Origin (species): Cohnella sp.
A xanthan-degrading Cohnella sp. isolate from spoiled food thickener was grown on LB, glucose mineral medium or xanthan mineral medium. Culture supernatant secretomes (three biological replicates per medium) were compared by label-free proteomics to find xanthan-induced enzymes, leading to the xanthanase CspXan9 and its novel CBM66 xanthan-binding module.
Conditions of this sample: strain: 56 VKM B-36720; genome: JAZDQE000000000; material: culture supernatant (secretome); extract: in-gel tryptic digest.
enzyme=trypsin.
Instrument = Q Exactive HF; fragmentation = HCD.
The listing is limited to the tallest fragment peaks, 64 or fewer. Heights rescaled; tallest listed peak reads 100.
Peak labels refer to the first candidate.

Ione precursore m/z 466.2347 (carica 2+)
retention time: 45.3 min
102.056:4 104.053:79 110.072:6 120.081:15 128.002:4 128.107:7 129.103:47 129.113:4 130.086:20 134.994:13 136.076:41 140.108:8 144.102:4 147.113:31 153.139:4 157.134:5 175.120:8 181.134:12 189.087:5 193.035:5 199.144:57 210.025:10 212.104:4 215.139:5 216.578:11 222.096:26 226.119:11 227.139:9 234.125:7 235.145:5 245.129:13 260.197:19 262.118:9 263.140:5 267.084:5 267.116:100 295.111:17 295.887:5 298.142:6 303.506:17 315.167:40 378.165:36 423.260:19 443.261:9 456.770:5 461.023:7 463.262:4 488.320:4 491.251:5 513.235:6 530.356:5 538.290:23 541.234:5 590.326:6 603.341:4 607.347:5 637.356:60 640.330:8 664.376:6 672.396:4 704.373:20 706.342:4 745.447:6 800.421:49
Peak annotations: 147.113: y1 +K, 260.197: y2 +L, 423.260: y3 +Y, 538.290: y4 +D, 637.356: y5 +V, 800.421: y6 +Y, 295.111: b2 +MY, 129.103: y1-H2O, 130.086: y1-NH3, 267.116: a2, 235.145: internal-YV-CO, 263.140: internal-YV, 378.165: internal-YVD, 491.251: internal-VDYL, 541.234: internal-YVDY, 104.053: immonium M, 136.076: immonium Y
Interpretation: MYVDYLK, 0.99
Mods: none; Molecular formula: C44H66N8O12S; Theoretical neutral mass: 930.4521 Da; Share of listed intensity explained: 56%; Bonds covered: 6 of 6; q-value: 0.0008; Protein: Phosphoglucosamine mutase (glmM, A0ABT6T9H8); Precursor neutral mass: 930.455 Da